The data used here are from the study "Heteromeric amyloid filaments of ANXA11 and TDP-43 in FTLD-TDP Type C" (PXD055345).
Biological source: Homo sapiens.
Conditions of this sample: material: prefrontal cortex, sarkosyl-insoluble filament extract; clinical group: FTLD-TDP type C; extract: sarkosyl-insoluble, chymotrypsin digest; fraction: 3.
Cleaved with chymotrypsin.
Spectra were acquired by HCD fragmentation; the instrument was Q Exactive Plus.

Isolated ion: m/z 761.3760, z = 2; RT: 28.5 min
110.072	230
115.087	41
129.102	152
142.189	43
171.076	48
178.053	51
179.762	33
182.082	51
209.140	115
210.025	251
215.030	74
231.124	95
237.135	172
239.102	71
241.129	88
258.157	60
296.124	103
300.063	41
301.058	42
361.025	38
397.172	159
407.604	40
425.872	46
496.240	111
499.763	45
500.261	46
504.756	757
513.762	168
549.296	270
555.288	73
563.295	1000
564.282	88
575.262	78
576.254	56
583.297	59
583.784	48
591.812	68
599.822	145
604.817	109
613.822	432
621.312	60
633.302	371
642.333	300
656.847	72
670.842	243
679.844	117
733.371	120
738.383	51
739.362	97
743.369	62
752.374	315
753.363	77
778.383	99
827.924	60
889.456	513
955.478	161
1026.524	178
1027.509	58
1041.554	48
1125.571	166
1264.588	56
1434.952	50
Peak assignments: 182.082 is y1, 239.102 is y2, 296.124 is y3, 397.172 is y4, 496.240 is y5, 633.302 is y6, 1264.588 is y12, 258.157 is b2, 575.262 is b5, 889.456 is b8, 1026.524 is b9, 513.762 is b9++, 1125.571 is b10, 563.295 is b10++, 613.822 is b11++, 642.333 is b12++, 670.842 is b13++, 241.129 is b2-NH3, 504.756 is b9-H2O++, 604.817 is b11-H2O++, 752.374 is p-H2O++, 209.140 is int. HV-CO, 237.135 is int. HV, 110.072 is imm H
Possible peptides:
- TRMGESVKHVTGGY, probability 99%
Modifications: none | Elemental formula: C64H104N20O21S | Calculated mass: 1520.7406 Da | Matched intensity: 66% | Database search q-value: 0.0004 | Protein: Sorting nexin-30 (SNX30, Q5VWJ9) | Location: 220-233 | Precursor neutral mass: 1520.737 Da